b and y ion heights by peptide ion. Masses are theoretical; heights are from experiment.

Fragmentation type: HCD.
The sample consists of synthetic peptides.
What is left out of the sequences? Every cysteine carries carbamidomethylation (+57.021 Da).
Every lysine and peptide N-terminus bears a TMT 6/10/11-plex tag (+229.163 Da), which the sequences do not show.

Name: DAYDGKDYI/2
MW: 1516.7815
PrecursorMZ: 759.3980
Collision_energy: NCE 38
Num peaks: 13
345.20 450 b1
416.23 230 b2
554.81 100 b6 2+
579.30 150 b3
612.32 999 b7 2+
693.85 120 b8 2+
694.32 709 b4
751.35 50 b5
767.45 30 y4
824.47 430 y5
939.50 90 y6
1102.56 80 y7
1173.60 130 y8

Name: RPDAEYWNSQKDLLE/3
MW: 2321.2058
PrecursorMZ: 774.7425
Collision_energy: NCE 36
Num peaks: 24
148.06 108 y1
193.64 31 b1 2+
261.14 184 y2
299.68 999 b3 2+
335.20 61 b4 2+
386.27 138 b1
399.72 523 b5 2+
481.25 415 b6 2+
574.29 292 b7 2+
598.35 154 b3
631.31 430 b8 2+
669.39 31 b4
674.83 108 b9 2+
738.86 46 b10 2+
798.43 138 b5
846.51 108 y5
917.49 31 b11 2+
961.49 154 b6
974.57 46 y6
975.00 184 b12 2+
1031.54 46 b13 2+
1061.60 92 y7
1147.57 31 b7
1175.65 61 y8

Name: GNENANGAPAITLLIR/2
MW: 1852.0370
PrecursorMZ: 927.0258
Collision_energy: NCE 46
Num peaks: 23
175.12 999 y1
287.19 400 b1
288.20 150 y2
401.23 450 b2
401.29 100 y3
530.28 470 b3
615.42 80 y5
644.32 649 b4
662.39 20 y13 2+
715.36 290 b5
728.50 40 y6
799.54 20 y7
829.40 320 b6
886.42 519 b7
896.59 130 y8
957.46 500 b8
967.63 40 y9
1024.65 60 y10
1054.51 20 b9
1125.55 80 b10
1138.69 40 y11
1209.73 40 y12
1323.77 40 y13

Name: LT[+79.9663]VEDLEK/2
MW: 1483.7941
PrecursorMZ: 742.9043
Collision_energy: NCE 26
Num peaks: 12
343.25 649 b1
376.28 679 y1
505.32 210 y2
524.27 849 b2
618.40 999 y3
623.34 330 b3
733.43 350 y4
752.38 240 b4
862.47 519 y5
867.41 330 b5
961.54 879 y6
1109.53 70 b7

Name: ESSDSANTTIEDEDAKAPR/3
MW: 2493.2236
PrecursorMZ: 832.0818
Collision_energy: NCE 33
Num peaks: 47
175.12 200 y1
272.17 320 y2
343.21 210 y3
350.74 50 y4 2+
359.21 390 b1
386.26 989 y5 2+
443.77 130 y6 2+
446.24 190 b2
508.29 529 y7 2+
533.28 140 b3
565.80 170 y8 2+
630.33 90 y9 2+
648.30 999 b4
686.87 80 y10 2+
700.47 60 y4
735.34 559 b5
737.39 70 y11 2+
771.50 500 y5
787.91 40 y12 2+
806.37 599 b6
844.94 40 y13 2+
880.45 30 y14 2+
886.53 130 y6
920.42 430 b7
923.97 120 y15 2+
981.48 20 y16 2+
1015.57 220 y7
1021.46 130 b8
1025.00 30 y17 2+
1068.52 60 y18 2+
1076.52 50 b16 2+
1112.04 30 b17 2+
1122.51 120 b9
1130.60 210 y8
1160.56 120 b18 2+
1235.60 40 b10
1259.64 320 y9
1364.64 40 b11
1372.73 170 y10
1473.77 120 y11
1479.66 90 b12
1574.82 60 y12
1608.71 10 b13
1688.87 50 y13
1723.73 60 b14
1759.90 20 y14
1794.77 20 b15

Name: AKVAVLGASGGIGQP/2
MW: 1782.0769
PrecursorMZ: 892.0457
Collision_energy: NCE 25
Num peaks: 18
244.13 10 y2
301.15 10 y3
584.89 20 b8 2+
628.41 20 b9 2+
656.92 10 b10 2+
685.43 100 b11 2+
741.97 260 b12 2+
743.37 10 y9
770.48 120 b13 2+
828.57 10 b4
834.51 999 b14 2+
856.45 10 y10
927.64 30 b5
1040.72 20 b6
1168.78 20 b8
1255.81 10 b9
1482.94 20 b12
1539.96 10 b13

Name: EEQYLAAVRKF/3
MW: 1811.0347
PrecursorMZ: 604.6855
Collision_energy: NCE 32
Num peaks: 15
359.21 214 b1
460.80 71 y6 2+
488.26 285 b2
517.34 71 y7 2+
523.34 428 y2
598.87 143 y8 2+
616.31 785 b3
645.36 357 b9 2+
662.90 428 y9 2+
727.42 714 y10 2+
779.38 999 b4
892.46 285 b5
920.59 143 y6
963.50 214 b6
1034.54 214 b7